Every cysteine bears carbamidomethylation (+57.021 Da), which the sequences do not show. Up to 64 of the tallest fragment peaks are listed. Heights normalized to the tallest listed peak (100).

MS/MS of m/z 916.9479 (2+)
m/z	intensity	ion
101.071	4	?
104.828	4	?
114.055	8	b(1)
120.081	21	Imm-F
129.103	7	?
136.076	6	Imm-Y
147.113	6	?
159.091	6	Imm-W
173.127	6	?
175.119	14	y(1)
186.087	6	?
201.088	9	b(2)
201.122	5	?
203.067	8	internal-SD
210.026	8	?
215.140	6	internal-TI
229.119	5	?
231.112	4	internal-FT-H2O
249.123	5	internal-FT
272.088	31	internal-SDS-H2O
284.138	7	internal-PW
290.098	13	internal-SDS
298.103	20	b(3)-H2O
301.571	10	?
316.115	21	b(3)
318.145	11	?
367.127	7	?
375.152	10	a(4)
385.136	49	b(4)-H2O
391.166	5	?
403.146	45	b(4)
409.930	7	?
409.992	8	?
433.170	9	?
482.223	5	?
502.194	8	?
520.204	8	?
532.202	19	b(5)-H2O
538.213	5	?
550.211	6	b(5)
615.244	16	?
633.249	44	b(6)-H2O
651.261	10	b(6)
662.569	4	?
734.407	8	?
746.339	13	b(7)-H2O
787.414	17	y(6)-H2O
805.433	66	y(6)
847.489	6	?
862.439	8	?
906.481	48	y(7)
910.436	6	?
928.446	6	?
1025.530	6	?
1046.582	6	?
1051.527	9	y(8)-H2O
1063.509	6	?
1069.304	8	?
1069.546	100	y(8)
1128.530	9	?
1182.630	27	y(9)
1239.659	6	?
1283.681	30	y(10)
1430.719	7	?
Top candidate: (ac)-ASDSFTIYTPWSFIR - confident
Formula: C87H121N19O25; Monoisotopic mass: 1831.8781 Da; Bond coverage: 10 of 14; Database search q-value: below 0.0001

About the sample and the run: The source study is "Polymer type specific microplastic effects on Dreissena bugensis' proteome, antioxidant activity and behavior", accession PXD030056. Sample from Dreissena rostriformis bugensis. Sample details: material: digestive gland. Cleavage enzyme: trypsin. Tandem mass spectra were obtained on Q Exactive HF-X.